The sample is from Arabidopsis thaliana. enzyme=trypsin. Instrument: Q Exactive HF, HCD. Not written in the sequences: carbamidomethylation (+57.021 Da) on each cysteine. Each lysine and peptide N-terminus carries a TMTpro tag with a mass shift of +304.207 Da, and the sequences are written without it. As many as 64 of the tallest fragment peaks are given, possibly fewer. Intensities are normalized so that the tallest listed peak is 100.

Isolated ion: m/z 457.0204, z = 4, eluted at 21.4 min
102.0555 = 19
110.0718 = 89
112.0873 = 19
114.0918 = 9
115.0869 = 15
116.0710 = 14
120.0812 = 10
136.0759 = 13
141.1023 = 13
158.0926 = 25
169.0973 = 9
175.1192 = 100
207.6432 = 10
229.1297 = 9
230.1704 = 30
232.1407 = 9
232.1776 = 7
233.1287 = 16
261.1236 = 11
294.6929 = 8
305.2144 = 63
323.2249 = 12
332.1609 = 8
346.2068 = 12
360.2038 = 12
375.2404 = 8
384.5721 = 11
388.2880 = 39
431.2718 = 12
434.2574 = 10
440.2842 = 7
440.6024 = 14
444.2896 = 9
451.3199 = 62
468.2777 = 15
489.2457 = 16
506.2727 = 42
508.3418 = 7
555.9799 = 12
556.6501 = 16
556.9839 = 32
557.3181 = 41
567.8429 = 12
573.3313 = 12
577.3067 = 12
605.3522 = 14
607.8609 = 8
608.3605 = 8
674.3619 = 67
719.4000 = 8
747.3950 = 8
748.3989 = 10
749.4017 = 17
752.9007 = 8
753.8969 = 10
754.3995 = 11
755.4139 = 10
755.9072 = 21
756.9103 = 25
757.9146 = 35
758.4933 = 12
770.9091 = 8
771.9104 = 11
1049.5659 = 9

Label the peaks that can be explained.
  102.0555 immonium E
  112.0873 immonium R-NH3
  136.0759 immonium Y
  158.0926 y1-NH3
  175.1192 y1
  229.1297 y2-NH3
  305.2144 intact tag
  332.1609 internal APY
  360.2038 b3++
  384.5721 b4+++
  440.6024 b6+++
  489.2457 y4-NH3
  506.2727 y4
  567.8429 b4-NH3++
  573.3313 b2-NH3
  577.3067 y5
  674.3619 y6
  719.4000 b3

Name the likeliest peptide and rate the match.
{"REEKPAPYAR": "high"}

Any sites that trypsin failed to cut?
1 missed, following R1.